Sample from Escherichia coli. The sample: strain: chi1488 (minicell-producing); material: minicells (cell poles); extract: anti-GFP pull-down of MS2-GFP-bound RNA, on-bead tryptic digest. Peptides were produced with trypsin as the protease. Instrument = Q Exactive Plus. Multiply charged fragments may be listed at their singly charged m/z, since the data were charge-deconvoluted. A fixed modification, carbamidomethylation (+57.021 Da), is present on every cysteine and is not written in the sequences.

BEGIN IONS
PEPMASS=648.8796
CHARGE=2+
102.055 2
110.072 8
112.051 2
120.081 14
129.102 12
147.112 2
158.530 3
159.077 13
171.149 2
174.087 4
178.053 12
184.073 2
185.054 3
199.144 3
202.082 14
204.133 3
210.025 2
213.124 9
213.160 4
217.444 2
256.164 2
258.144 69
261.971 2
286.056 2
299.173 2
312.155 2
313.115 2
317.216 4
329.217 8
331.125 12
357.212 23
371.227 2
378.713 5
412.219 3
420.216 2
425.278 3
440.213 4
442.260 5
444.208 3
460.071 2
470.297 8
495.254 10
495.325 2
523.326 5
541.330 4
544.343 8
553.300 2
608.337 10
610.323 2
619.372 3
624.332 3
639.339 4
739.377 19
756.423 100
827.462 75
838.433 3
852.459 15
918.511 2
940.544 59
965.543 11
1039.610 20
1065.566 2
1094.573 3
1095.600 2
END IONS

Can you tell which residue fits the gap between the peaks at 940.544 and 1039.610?
The distance between the peaks is 99.066, which fits the residue mass of valine (V), 99.068.

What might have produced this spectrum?
- TGVVLAPDGGILGK | confident, 99%

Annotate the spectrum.
129.102 (y1-H2O); 147.112 (y1); 159.077 (b2); 171.149 (VV-CO internal); 199.144 (VV internal); 204.133 (y2); 213.160 (VL internal); 256.164 (GVV internal); 258.144 (b3); 317.216 (y3); 329.217 (a4); 357.212 (b4); 378.713 (y8++); 440.213 (PDGGI internal); 470.297 (b5); 523.326 (b6-H2O); 541.330 (b6); 544.343 (y6); 553.300 (PDGGIL internal); 756.423 (y8); 827.462 (y9); 940.544 (y10); 1039.610 (y11)

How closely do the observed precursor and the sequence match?
Error -0.2 ppm vs. calculated m/z 648.8797.

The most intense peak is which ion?
You are looking at y8 at m/z 756.423, which corresponds to the last 8 residues (PDGGILGK), charge 1+.